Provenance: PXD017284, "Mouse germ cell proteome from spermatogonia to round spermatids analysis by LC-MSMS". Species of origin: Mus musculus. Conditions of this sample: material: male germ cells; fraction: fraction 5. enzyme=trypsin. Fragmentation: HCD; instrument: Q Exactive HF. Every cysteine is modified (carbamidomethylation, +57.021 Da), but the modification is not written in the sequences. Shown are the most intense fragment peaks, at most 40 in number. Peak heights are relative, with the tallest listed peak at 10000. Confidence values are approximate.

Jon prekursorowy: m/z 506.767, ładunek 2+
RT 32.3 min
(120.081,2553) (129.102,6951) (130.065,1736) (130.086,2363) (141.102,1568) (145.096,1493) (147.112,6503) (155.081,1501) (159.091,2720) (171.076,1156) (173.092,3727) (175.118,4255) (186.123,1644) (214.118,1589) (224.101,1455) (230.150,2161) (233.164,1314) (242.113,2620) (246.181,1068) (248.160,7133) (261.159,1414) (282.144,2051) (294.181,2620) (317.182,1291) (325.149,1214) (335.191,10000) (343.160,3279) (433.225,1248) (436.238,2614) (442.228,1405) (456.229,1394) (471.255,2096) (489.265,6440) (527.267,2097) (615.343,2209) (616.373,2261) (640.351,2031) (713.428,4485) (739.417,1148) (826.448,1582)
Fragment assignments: y1 +R at 175.118; y4 +GHS at 456.229; y5 +A at 527.267; y6 +L at 640.351; y7 +V at 739.417; y8 +S at 826.448; immonium W at 159.091
Suggested sequence: WSVLAGHSR
Conf.: 90%
Alternatives: none close
Modifications: none
Bond coverage: 6 of 8
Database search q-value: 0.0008
From protein: Talin-1 (Tln1, P26039)
Neutral mass: 1011.519 Da